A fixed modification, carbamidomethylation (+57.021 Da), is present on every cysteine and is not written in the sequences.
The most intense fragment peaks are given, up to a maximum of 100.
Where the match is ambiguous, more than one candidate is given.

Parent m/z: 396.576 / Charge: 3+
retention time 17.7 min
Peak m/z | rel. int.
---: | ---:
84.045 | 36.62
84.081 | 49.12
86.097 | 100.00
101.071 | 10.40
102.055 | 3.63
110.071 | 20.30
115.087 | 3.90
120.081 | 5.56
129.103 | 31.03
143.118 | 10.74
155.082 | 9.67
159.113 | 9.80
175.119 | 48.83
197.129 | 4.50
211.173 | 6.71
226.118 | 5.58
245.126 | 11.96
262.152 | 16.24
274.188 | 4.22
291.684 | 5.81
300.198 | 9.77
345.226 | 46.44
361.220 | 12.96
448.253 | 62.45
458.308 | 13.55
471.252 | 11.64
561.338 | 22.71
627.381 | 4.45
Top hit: KKQELLSVSR (confidence 99%)
Modifications: none
Calculated monoisotopic mass: 1186.7034 Da
Backbone bonds with an ion: 6 of 9
Measured neutral mass: 1186.706 Da
Residues whose order the peaks leave open: Q3-L5
Ion assignments: y1 175.119, y2 262.152, y3 361.220, y4 448.253, y5 561.338, b2²⁺ 129.103, b5 627.381, y2-NH3 245.126, immonium E-H2O 84.045, immonium K-NH3 84.081, immonium L/I 86.097, immonium Q 101.071, immonium E 102.055

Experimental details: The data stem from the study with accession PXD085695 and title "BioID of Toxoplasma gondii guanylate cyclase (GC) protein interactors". The sample was obtained from Toxoplasma gondii RH. Sample details: strain: RH; material: tachyzoites (purified from human foreskin fibroblasts); treatment: biotin 160 µM; time: 18 h; medium: D10 medium on human foreskin fibroblasts; extract: streptavidin pull-down of biotinylated proteins, on-bead trypsin digest. Peptides were produced with trypsin as the protease. Data were collected on Q Exactive.